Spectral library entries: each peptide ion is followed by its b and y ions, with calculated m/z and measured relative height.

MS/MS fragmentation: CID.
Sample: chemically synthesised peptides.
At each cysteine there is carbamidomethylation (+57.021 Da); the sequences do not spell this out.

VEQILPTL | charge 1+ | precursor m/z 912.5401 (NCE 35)
• 330.202: 4.2 y3
• 357.177: 8.4 b3
• 443.286: 6.3 y4
• 470.261: 16.5 b4
• 556.370: 2.6 y5
• 583.345: 100.0 b5
• 680.398: 4.0 b6
• 684.429: 2.6 y6
• 781.445: 12.7 b7

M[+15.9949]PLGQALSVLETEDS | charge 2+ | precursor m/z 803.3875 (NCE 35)
• 245.095: 6.3 b2
• 350.119: 2.7 y3
• 358.180: 18.0 b3
• 415.201: 8.3 b4
• 451.167: 36.9 y4
• 543.260: 15.2 b5
• 580.210: 25.1 y5
• 614.297: 19.7 b6
• 693.294: 100.0 y6
• 727.381: 79.9 b7
• 792.362: 16.6 y7
• 814.413: 15.7 b8
• 879.394: 61.7 y8
• 913.481: 80.3 b9
• 992.478: 12.6 y9
• 1026.565: 78.4 b10
• 1063.515: 11.0 y10
• 1155.608: 91.2 b11
• 1191.574: 1.2 y11
• 1248.595: 3.5 y12
• 1256.656: 25.7 b12
• 1361.679: 15.5 y13
• 1385.698: 11.3 b13

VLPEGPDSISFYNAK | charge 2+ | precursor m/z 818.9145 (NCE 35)
• 310.213: 0.1 b3
• 332.193: 0.4 y3
• 439.255: 0.4 b4
• 495.256: 0.8 y4
• 496.277: 1.9 b5
• 593.329: 0.1 b6
• 599.791: 0.4 y11++
• 642.325: 0.5 y5
• 664.312: 0.1 y12++
• 708.356: 0.2 b7
• 712.838: 100.0 y13++
• 729.357: 2.1 y6
• 769.380: 1.4 y14++
• 795.388: 0.2 b8
• 842.441: 0.4 y7
• 908.472: 1.5 b9
• 929.473: 1.4 y8
• 995.504: 0.4 b10
• 1044.500: 0.1 y9
• 1141.552: 3.5 y10
• 1142.573: 0.9 b11
• 1198.574: 3.5 y11
• 1305.636: 0.7 b12
• 1327.616: 0.4 y12
• 1419.679: 0.3 b13
• 1424.669: 3.8 y13
• 1490.716: 0.4 b14

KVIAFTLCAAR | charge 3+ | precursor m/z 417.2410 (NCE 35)
• 159.100: 0.4 y3++
• 171.131: 0.4 b3++
• 175.119: 2.4 y1
• 228.171: 0.6 b2
• 239.116: 24.2 y4++
• 246.156: 10.4 y2
• 280.184: 0.6 b5++
• 295.658: 23.9 y5++
• 317.193: 36.2 y3
• 330.708: 14.3 b6++
• 341.255: 4.6 b3
• 346.181: 23.7 y6++
• 387.250: 26.9 b7++
• 412.292: 2.8 b4
• 455.234: 4.7 y8++
• 467.265: 25.6 b8++
• 477.224: 100.0 y4
• 502.784: 9.3 b9++
• 511.776: 3.1 y9++
• 538.302: 3.0 b10++
• 559.360: 17.2 b5
• 561.310: 2.0 y10++
• 590.308: 13.7 y5
• 660.408: 29.6 b6
• 691.356: 2.5 y6
• 773.492: 9.4 b7
• 909.461: 0.1 y8
• 1004.560: 0.1 b9

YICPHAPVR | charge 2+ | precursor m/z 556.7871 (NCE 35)
• 175.119: 2.8 y1
• 274.187: 1.1 y2
• 277.155: 10.9 b2
• 290.172: 37.8 y5++
• 336.152: 0.1 b5++
• 338.698: 3.6 y6++
• 371.240: 16.8 y3
• 418.713: 68.2 y7++
• 420.197: 2.3 b7++
• 437.185: 32.9 b3
• 442.277: 13.0 y4
• 469.731: 0.4 b8++
• 475.255: 7.8 y8++
• 534.238: 1.3 b4
• 579.336: 8.4 y5
• 671.297: 5.8 b5
• 676.389: 100.0 y6
• 742.334: 11.8 b6
• 836.420: 41.1 y7
• 839.387: 0.2 b7
• 938.455: 3.7 b8
• 949.504: 0.4 y8